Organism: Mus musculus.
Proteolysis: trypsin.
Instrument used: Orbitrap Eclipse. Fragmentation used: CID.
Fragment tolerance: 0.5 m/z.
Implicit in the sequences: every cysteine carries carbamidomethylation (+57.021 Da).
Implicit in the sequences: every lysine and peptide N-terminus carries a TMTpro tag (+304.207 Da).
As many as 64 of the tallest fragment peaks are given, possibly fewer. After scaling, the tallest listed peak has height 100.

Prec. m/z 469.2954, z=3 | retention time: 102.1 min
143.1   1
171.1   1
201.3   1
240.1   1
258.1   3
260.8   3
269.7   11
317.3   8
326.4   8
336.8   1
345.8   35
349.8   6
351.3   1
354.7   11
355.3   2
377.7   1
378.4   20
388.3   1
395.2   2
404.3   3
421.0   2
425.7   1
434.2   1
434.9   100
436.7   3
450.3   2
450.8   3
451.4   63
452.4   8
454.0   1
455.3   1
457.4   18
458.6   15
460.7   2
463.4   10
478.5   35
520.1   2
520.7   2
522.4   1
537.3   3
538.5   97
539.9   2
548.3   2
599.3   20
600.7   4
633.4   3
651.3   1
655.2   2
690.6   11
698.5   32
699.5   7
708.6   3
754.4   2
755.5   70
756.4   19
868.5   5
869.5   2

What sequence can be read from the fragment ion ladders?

From precursor m/z 469.2954 and charge 3+, the neutral mass comes to 1404.864 Da.

Starting from water plus a proton (19.018), the y series reads from the C-terminus:
y1 451.4: +432.4 = K(+304.21)
y2 538.5: +87.1 = S
y4 708.6: +170.1 = possibly A + V, or G + L/I
Delta mass, final y ion to intact peptide (MH+): 697.3 = an unresolved gap

Start at 1.007 (a proton) and follow the b series from the N-terminus:
b2 599.3: +598.3 = possibly F + F, or F + M(+15.99), or M + Y, or M(+15.99) + M(+15.99), after taking off the terminal +304.21
b3 698.5: +99.2 = V
b4 755.5: +57.0 = G
b5 868.5: +113.0 = L/I
Step from the last b ion to MH+ less water: 519.4 = possibly K(+304.21) + S

Sequence with mass gaps: [598.3 Da]VGLSK. L = Leu or Ile.

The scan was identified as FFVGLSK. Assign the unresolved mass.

598.3 Da is (+304.21)-FF, whose residues add up to 598.344.
Calculated mass 1404.863 Da; observed 1404.864 Da.

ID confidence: 99%
Peaks accounted for: 434.9 (b5++) | 538.5 (y2) | 755.5 (b4) | 451.4 (y1) | 478.5 (b6++) | 345.8 (y4-H2O++) | 698.5 (b3) | 378.4 (b4++) | 599.3 (b2) | 756.4 (b4 13C) | 269.7 (y2++) | 354.7 (y4++) | 463.4 (precursor-H2O+++) | 452.4 (y1 13C) | 326.4 (y3++) | 699.5 (b3 13C) | 868.5 (b5) | 633.4 (y3-H2O) | 708.6 (y4) | 404.3 (y5++) | 869.5 (b5 13C)